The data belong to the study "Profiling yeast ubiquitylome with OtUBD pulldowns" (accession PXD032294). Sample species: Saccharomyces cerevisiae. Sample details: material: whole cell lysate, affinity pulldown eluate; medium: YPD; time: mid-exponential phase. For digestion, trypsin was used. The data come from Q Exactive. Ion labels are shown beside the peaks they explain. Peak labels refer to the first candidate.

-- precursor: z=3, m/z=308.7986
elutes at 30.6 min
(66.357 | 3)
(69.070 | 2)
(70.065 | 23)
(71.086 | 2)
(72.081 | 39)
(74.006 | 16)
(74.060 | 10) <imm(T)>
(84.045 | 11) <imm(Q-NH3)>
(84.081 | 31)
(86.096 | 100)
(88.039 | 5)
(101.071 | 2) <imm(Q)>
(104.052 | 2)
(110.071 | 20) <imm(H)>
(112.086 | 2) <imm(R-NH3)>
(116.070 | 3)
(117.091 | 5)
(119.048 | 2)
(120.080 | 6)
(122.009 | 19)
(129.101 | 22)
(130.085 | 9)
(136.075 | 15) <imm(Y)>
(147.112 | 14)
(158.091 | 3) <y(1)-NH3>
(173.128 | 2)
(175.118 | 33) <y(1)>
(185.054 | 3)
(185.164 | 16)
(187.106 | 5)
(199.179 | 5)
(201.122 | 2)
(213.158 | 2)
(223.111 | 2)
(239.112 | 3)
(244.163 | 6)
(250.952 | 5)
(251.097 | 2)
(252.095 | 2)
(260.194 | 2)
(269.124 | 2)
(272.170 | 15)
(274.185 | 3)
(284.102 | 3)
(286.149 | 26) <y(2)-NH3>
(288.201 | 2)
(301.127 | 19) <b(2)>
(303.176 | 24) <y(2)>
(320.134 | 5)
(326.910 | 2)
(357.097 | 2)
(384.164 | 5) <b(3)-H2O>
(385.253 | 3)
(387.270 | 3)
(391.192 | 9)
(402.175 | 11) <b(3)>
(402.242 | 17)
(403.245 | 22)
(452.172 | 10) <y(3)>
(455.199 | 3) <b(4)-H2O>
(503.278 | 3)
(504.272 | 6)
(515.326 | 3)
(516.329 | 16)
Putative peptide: YHTAC[Methylthio]QR
Reliability: probable, 95%
Molecular formula: C37H57N13O11S2; Calculated monoisotopic mass: 923.3742 Da; Precursor mass error: -0.2 ppm; Matched intensity: 29%; Cleavages seen: 5 of 6; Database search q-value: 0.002; Protein: Palmitoyltransferase AKR1 (AKR1, P39010); Protein positions: 77-83; Organism: Saccharomyces cerevisiae; Neutral mass: 923.374 Da; Order taken from the database: Y1-H2